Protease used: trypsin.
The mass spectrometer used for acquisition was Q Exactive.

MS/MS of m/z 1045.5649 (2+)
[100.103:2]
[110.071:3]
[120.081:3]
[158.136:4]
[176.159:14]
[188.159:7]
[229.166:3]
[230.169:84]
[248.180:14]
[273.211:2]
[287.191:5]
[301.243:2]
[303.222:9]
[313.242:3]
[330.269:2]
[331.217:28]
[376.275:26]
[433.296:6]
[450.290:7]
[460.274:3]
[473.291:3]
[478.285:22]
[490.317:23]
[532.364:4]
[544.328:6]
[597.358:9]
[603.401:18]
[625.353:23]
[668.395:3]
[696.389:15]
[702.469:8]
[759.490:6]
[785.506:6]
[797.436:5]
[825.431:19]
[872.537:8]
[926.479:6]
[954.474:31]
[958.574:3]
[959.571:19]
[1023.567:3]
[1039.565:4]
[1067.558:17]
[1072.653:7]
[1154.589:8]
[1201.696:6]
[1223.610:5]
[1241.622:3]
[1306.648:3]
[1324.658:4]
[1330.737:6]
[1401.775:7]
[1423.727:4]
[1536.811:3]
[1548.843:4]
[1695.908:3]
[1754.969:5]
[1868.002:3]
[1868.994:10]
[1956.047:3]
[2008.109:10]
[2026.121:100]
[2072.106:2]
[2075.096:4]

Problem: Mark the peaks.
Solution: 376.275 -> y1 +K[+229.1629], 490.317 -> y2 +N, 603.401 -> y3 +L, 702.469 -> y4 +V, 1023.567 -> y7 +SSM[+15.9949], 331.217 -> b1 +[+229.1629]-T, 478.285 -> b2 +F, 625.353 -> b3 +F, 696.389 -> b4 +A, 825.431 -> b5 +E, 954.474 -> b6 +E, 1067.558 -> b7 +I, 1154.589 -> b8 +S, 1241.622 -> b9 +S, 473.291 -> y2-NH3, 785.506 -> y5-CH4SO, 872.537 -> y6-CH4SO, 959.571 -> y7-CH4SO, 1072.653 -> y8-CH4SO, 1201.696 -> y9-CH4SO, 1330.737 -> y10-CH4SO, 1401.775 -> y11-CH4SO, 1548.843 -> y12-CH4SO, 1695.908 -> y13-CH4SO, 460.274 -> b2-H2O, 1223.610 -> b9-H2O, 1324.658 -> b10-CH4SO, 1423.727 -> b11-CH4SO, 1536.811 -> b12-CH4SO, 303.222 -> a1, 450.290 -> a2, 597.358 -> a3, 668.395 -> a4, 797.436 -> a5, 926.479 -> a6, 1039.565 -> a7, 120.081 -> imm(F), 230.169 -> whole tag

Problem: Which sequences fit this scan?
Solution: [+229.1629]-TFFAEEISSM[+15.9949]VLNK[+229.1629]
How sure: confident
Other candidates: -

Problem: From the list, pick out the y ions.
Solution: y1, y2, y3, y4 and y7.

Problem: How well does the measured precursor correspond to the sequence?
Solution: A theoretical m/z of 1045.5658 puts the error at -0.9 ppm.

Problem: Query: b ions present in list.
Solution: b1, b2, b3, b4, b5, b6, b7, b8 and b9.

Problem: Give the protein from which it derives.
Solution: Heat shock protein 70 (NEMVEDRAFT_v1g195315, A7T144), residues 113 to 126.